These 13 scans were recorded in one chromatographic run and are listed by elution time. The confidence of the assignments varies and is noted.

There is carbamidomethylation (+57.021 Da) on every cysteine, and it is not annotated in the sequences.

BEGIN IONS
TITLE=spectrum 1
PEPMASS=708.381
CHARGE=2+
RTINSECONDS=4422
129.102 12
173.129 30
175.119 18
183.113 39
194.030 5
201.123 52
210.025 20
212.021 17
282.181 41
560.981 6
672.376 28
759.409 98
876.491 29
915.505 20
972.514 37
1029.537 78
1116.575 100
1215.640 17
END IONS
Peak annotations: a2 (173.129), y1 (175.119), b2-H2O (183.113), b2 (201.123), b3-H2O (282.181), y7 (672.376), y8 (759.409), y10 (915.505), y11 (972.514), y12 (1029.537), y13 (1116.575), y14 (1215.640)
Suggested sequence: VTVSGGGVSGQAGAIR
Confidence in the match: high
Runners-up: nothing close
PTMs: none
Matched intensity: 86%
Backbone bonds with an ion: 8 of 15
From protein: Small ribosomal subunit protein uS9 (rpsI, Q88N96)
Organism: Pseudomonas putida

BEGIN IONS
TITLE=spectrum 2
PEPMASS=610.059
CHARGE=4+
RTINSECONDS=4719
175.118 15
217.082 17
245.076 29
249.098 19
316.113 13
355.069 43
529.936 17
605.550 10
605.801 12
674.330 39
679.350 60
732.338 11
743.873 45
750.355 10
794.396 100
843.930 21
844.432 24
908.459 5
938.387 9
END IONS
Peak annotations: y1 (175.118), b2-NH3 (249.098), y13+++ (529.936), parent-NH3++++ (605.550), parent-NH3++++ isotope (605.801), y11++ (679.350), b7-H2O (732.338), y12++ (743.873), b7 (750.355), y13++ (794.396), y14++ (843.930), y14++ isotope (844.432)
Suggested sequence: QHVEQGAVTEGYHADREQILR as its M+1 isotope
Confidence in the match: low
Runners-up: QHVEQGAVTEGYHADRQEILR as its M+1 isotope, low
The fragments do not clearly separate these candidates.

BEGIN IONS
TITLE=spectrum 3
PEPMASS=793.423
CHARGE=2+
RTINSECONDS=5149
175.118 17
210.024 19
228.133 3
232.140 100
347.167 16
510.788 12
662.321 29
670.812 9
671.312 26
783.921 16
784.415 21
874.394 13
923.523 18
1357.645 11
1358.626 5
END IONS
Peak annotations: y1 (175.118), b2 (228.133), y6 (662.321), parent-H2O++ (783.921), parent-NH3++ (784.415), y8 (874.394), b8 (923.523)
Suggested sequence: INLTIRPDSQSGQR as its M+1 isotope
Confidence in the match: fairly high
Runners-up: nothing close
PTMs: none
Matched intensity: 37%
Backbone bonds with an ion: 4 of 13
From protein: Curved DNA-binding protein (cbpA, Q88DH7)
Organism: Pseudomonas putida

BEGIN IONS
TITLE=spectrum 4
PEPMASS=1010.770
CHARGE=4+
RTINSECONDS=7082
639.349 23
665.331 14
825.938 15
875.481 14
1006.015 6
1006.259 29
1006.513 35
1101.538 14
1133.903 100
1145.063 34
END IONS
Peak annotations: b6 (639.349), b16++ (825.938), b17++ (875.481), parent-NH3++++ (1006.015), parent-NH3++++ isotope (1006.259), parent-NH3++++ 2nd isotope (1006.513), y22++ (1101.538), y34+++ (1133.903), y23++ (1145.063)
Suggested sequence: TPVNNLPPRPVHEGAAVSSGTEAAGEAETADRPVLVTEAK as its M+2 isotope
Confidence in the match: low
Runners-up: nothing close

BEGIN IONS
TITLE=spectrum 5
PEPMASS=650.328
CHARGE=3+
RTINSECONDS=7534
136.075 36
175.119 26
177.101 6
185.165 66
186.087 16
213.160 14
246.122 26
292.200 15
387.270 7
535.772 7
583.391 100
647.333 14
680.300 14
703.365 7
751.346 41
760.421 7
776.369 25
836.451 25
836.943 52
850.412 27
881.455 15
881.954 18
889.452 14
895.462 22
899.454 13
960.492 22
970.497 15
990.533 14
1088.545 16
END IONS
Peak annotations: a2 (185.165), b2 (213.160), y5 (680.300), y6 (751.346), y7 (850.412), b8-H2O (881.455), b8 (899.454), b9 (970.497)
Suggested sequence: VLTRDGQEAQVAWDTMK as its M+1 isotope
Confidence in the match: fairly high
Runners-up: nothing close
PTMs: none
Matched intensity: 30%
Backbone bonds with an ion: 6 of 16

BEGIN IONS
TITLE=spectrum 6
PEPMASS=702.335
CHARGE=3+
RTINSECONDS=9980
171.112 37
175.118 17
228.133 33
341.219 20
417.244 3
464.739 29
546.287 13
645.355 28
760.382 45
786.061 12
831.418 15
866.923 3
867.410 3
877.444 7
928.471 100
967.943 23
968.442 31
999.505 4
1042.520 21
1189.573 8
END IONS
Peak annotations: b2 (171.112), y1 (175.118), y3 (417.244), y8++ (464.739), y4 (546.287), y5 (645.355), y6 (760.382), y7 (831.418), y15++ (866.923), y8 (928.471), y17++ (967.943), y17++ isotope (968.442), y9 (1042.520), y10 (1189.573)
Suggested sequence: VASN(+0.98)GGKDWFNPADVEIER
Confidence in the match: fairly high
Runners-up: nothing close
PTMs: deamidation on N4
Matched intensity: 82%
Backbone bonds with an ion: 11 of 18
From protein: Leucine--tRNA ligase (leuS, Q88DN1)
Organism: Pseudomonas putida

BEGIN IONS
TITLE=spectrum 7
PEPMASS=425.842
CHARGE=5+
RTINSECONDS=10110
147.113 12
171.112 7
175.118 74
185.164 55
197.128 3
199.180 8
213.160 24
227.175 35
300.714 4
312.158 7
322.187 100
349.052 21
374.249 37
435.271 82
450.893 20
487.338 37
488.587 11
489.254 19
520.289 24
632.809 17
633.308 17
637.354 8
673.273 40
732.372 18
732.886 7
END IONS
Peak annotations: y1 (147.113), a2 (185.164), b2 (213.160), y5 (633.308), y6 (732.372)
Suggested sequence: VLVLTPTRELAAQVHDSFK as its M+1 isotope
Confidence in the match: low
Runners-up: nothing close

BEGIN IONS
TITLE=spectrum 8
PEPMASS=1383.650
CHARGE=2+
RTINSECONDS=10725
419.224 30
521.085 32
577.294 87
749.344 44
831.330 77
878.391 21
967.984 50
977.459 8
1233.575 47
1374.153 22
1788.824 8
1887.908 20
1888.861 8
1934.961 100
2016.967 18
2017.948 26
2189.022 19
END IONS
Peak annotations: y5 (419.224), y7 (577.294), y9 (749.344), b8 (831.330), y10 (878.391), y19++ (967.984), y11 (977.459), y24++ (1233.575), parent-H2O++ (1374.153), b16 (1788.824), b17 (1887.908), y19 (1934.961), b18 (2016.967), b20 (2189.022)
Suggested sequence: LADCAGQDPMRAELFLVEGDSAGGSAK as its M+1 isotope
Confidence in the match: fairly high
Runners-up: nothing close
PTMs: only the fixed ones
Matched intensity: 89%
Backbone bonds with an ion: 7 of 26
From protein: DNA topoisomerase 4 subunit B (parE, Q88DB2)
Organism: Pseudomonas putida

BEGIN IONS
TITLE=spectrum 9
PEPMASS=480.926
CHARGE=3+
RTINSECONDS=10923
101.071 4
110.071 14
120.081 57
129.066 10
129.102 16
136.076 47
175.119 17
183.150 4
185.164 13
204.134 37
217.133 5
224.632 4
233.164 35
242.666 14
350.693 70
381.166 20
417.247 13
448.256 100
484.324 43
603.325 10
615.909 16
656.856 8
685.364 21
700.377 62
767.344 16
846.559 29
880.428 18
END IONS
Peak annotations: a2 (101.071), imm. F (120.081), b2 (129.066), y1-H2O (129.102), imm. Y (136.076), y2 (204.134), y4++ (224.632), y4 (448.256), y11++ (656.856), y12++ (685.364), b7 (767.344), b8 (880.428)
Suggested sequence: AGYGRN(+0.98)FLLPFGK
Confidence in the match: fairly high
Runners-up: nothing close
PTMs: deamidation on N6
Matched intensity: 48%
Backbone bonds with an ion: 6 of 12
From protein: Large ribosomal subunit protein bL9 (rplI, Q88DF1)
Organism: Pseudomonas putida

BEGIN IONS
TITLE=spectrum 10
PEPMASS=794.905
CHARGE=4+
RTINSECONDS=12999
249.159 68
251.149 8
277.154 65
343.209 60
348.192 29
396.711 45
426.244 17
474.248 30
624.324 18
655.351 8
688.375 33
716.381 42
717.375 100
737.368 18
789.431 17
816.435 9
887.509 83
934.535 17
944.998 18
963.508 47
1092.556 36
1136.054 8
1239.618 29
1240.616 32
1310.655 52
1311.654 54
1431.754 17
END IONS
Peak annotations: b2 (251.149), b7++ (396.711), b6 (655.351), y21++ (1136.054)
Suggested sequence: HLAGIYHLAASGETSWHGFAQFVLAHAQR as its M+1 isotope
Confidence in the match: very low
Runners-up: nothing close

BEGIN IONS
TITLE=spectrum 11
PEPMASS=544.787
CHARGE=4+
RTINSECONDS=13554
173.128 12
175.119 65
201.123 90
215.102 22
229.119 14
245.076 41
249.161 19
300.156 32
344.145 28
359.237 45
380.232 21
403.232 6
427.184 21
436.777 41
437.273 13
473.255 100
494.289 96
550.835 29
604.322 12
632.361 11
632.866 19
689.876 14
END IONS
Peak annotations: y1 (175.119), int DDL (344.145), y6++ (380.232), y7++ (436.777), y8++ (494.289), y9++ (550.835), y10++ (632.361), y10++ isotope (632.866), y11++ (689.876)
Suggested sequence: LNPQDDLDYLDIPAFLRR as its M+2 isotope
Confidence in the match: medium
Runners-up: LN(+0.98)PQDDLDYLDIPAFLRR as its M+1 isotope, very low
The 1 Da shift has two readings: isotope or deamidation.
From protein: Cell division protein FtsZ (ftsZ, Q59692)
Organism: Pseudomonas putida

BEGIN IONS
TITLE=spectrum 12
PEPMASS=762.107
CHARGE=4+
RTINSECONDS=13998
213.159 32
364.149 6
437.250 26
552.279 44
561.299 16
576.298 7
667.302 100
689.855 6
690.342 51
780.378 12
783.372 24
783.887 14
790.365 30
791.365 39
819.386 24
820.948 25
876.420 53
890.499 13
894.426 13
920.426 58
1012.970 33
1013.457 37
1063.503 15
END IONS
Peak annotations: b2 (213.159), int AEY (364.149), y3 (437.250), y4 (552.279), b5 (576.298), y5 (667.302), y6 (780.378), y13++ (783.372), y14++ (876.420), y7 (894.426), y17++ (1012.970), y18++ (1063.503)
Suggested sequence: VLAEYVDETGSEWGRELSENLDDYVR as its M+1 isotope
Confidence in the match: medium
Runners-up: VLGEYVEETGSEWGRELSENLDDYVR as its M+1 isotope, very low
The fragments do not clearly separate these candidates.

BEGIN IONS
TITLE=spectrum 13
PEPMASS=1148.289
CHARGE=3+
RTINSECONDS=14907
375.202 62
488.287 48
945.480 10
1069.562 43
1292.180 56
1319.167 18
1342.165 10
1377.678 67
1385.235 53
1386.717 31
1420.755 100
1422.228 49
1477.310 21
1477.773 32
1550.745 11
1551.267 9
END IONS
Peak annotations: b3 (375.202), b4 (488.287), b23++ (1292.180), y25++ (1385.235), y26++ (1420.755), y27++ (1477.310)
Suggested sequence: FLNLIAGEPDISRVPIMIDSSKWEVIEAGLK as its M+2 isotope
Confidence in the match: low
Runners-up: nothing close

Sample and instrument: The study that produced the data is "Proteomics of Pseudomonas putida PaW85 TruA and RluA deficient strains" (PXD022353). The sample was prepared from Pseudomonas putida KT2440. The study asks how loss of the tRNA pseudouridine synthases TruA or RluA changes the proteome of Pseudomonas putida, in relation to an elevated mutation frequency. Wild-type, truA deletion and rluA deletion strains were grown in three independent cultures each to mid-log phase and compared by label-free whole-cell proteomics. Experimental condition: strain: PaW85 (KT2440 isogenic); material: whole cells; genotype: rluA deletion; medium: M9 glucose + casamino acids; time: mid-log phase. Protease for the digest: trypsin. Data were collected on LTQ Orbitrap XL.